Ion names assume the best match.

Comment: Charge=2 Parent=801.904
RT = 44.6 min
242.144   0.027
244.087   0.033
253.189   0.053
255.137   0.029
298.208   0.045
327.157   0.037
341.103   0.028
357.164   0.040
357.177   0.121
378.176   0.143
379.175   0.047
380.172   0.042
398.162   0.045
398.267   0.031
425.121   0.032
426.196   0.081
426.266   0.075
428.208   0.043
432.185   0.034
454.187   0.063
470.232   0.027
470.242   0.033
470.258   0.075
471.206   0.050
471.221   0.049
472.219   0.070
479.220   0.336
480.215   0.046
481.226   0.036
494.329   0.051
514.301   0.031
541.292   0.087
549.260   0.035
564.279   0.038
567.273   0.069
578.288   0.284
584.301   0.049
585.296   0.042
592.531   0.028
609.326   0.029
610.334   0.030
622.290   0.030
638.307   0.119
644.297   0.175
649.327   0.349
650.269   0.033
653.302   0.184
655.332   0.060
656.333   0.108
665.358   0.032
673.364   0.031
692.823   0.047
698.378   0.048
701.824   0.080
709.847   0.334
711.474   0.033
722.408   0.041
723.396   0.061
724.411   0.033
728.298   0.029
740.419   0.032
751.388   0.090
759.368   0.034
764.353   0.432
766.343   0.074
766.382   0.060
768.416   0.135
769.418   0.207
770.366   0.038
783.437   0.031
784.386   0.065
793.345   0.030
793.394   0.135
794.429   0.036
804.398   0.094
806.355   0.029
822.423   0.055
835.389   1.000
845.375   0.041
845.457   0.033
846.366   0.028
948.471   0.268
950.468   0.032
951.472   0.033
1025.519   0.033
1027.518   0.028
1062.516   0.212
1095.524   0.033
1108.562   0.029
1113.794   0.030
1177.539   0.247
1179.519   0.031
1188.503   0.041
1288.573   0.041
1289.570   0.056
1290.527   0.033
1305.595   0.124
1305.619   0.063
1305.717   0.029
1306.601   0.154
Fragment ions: 378.176 (y3); 479.220 (y4); 578.288 (y5); 649.327 (y6); 764.353 (y7); 835.389 (y8); 948.471 (y9); 1062.516 (y10); 1177.539 (y11); 1305.595 (y12); 653.302 (y12^2+); 709.847 (y13^2+); 766.382 (y14^2+); 298.208 (b3); 426.266 (b4); 541.292 (b5); 655.332 (b6); 768.416 (b7); 1025.519 (b10); 1288.573 (y12-17); 644.297 (y12-18^2+); 638.307 (b6-17); 751.388 (b7-17); 822.423 (b8-17); 740.419 (a7); 793.394 (precursor-17^2+); 432.185 (internal AVTC[Carbamidomethyl]); 470.258 (internal LLQD); 1289.570 (y12-17 M+1); 1306.601 (y12 M+1)
Candidate: ALLQDNIADAVTC[Carbamidomethyl]AK (confidence 0.99)
PTMs: carbamidomethylation on C13
Calculated monoisotopic mass: 1601.8083 Da
Intensity explained: 63%
Bonds covered: 12 of 14
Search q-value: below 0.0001
Measured neutral mass: 1601.793 Da
Stretches of unproven order: C13-K15

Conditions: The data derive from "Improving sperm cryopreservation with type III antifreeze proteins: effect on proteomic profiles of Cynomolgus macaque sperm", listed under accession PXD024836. Conditions of this sample: organism: Macaca fascicularis; material: sperm. The digestion used trypsin. Spectra from timsTOF Pro.